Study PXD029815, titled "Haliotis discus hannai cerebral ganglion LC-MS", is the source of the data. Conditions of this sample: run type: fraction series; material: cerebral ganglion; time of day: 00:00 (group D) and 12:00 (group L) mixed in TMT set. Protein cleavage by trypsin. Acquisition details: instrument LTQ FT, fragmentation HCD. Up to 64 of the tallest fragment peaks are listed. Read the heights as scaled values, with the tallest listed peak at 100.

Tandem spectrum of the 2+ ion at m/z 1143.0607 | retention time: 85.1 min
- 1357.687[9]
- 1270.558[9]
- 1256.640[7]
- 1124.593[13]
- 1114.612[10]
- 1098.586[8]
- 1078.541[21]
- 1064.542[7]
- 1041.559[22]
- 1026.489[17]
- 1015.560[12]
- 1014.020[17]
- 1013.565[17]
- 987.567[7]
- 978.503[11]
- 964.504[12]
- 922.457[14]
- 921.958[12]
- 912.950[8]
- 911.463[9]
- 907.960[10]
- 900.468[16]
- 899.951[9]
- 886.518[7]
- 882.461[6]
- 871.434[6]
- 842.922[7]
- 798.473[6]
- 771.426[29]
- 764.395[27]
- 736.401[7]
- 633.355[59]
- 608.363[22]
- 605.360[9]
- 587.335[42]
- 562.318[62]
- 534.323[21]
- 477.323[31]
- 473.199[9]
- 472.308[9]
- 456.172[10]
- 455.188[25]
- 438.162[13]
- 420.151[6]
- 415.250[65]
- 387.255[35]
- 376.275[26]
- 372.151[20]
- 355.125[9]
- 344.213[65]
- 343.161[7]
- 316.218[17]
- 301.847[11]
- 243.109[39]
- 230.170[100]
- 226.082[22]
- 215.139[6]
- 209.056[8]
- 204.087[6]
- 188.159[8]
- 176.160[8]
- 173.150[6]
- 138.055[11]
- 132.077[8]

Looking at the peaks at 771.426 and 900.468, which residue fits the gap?
Measured gap 129.042 versus residue mass 129.043: a match to glutamate (E).

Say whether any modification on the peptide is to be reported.
Yes, the following: a TMT 6/10/11-plex tag on K17.

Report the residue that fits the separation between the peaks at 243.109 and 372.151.
Gap 129.042: glutamate (E), residue mass 129.043.

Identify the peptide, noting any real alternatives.
NQETINDLTDQLEYMTK(tmt) (99%)

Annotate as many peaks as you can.
230.170 intact tag | 243.109 b(2) | 477.323 y(2) | 771.426 y(4) | 376.275 y(1) | 455.188 b(4)-H2O | 608.363 y(3) | 226.082 b(2)-NH3 | 372.151 b(3) | 900.468 y(5) | 1124.593 y(7)-NH3 | 456.172 b(4)-NH3 | 473.199 b(4) | 355.125 b(3)-NH3 | 1357.687 y(9) | 343.161 internal IND | 1256.640 y(8) | 882.461 y(5)-H2O

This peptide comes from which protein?
Paramyosin (A0A286QYA2), residues 118 to 134.